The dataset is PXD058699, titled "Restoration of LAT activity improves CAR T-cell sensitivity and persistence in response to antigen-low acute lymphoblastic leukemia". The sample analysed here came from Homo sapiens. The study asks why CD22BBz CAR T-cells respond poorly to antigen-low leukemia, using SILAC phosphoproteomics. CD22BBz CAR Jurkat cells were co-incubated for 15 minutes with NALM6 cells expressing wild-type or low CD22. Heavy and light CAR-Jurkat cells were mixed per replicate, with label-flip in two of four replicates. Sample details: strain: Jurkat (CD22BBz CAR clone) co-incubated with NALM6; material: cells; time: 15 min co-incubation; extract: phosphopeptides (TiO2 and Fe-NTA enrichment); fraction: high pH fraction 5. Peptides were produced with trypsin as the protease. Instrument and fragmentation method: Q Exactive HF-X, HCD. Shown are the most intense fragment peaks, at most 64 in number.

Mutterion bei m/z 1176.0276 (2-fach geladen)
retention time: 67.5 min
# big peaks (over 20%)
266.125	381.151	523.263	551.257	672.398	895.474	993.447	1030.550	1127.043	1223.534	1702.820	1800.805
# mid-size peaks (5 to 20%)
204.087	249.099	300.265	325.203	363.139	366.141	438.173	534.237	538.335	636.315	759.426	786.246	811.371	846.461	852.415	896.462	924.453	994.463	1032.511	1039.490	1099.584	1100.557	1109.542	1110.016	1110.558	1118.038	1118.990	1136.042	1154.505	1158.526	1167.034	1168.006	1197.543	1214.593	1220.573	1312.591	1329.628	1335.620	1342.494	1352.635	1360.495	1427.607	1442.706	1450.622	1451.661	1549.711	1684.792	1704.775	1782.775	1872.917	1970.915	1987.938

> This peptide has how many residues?
A total of 21 residues.

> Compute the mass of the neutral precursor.
By the relation M = (m/z − 1.00728) × 2, M is 2350.041 Da.

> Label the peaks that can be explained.
325.20 [y3 +SSK[Label:2H(4)]] | 672.40 [y6 +PHL] | 759.43 [y7 +S] | 846.46 [y8 +S] | 1030.55 [y10 +PS] | 1197.54 [y11 +S[Phospho]] | 1312.59 [y12 +D] | 1427.61 [y13 +D] | 1800.81 [y16 +PYI] | 1970.92 [y18 +GL] | 266.13 [b2 +HQ] | 381.15 [b3 +D] | 438.17 [b4 +G] | 551.26 [b5 +L] | 811.37 [b7 +PY] | 924.45 [b8 +I] | 1039.49 [b9 +D] | 1154.51 [b10 +D] | 1099.58 [y11-H3PO4] | 1214.59 [y12-H3PO4] | 1329.63 [y13-H3PO4] | 1442.71 [y14-H3PO4] | 1702.82 [y16-H3PO4] | 1782.78 [y16-H2O] | 1872.92 [y18-H3PO4] | 1987.94 [y19-H3PO4] | 994.46 [y19-H3PO4^2] | 249.10 [b2-NH3] | 363.14 [b3-H2O] | 534.24 [b5-NH3] | 1223.53 [b11-H3PO4] | 523.26 [a5] | 896.46 [a8] | 1127.04 [prec-H3PO4^2] | 1167.03 [prec-H2O^2]

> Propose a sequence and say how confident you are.
HQDGLPYIDDS[Phospho]PSSSPHLSSK[Label:2H(4)]
Estimated confidence: firm, 99%

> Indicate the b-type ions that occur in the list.
b2, b3, b4, b5, b7, b8, b9 and b10.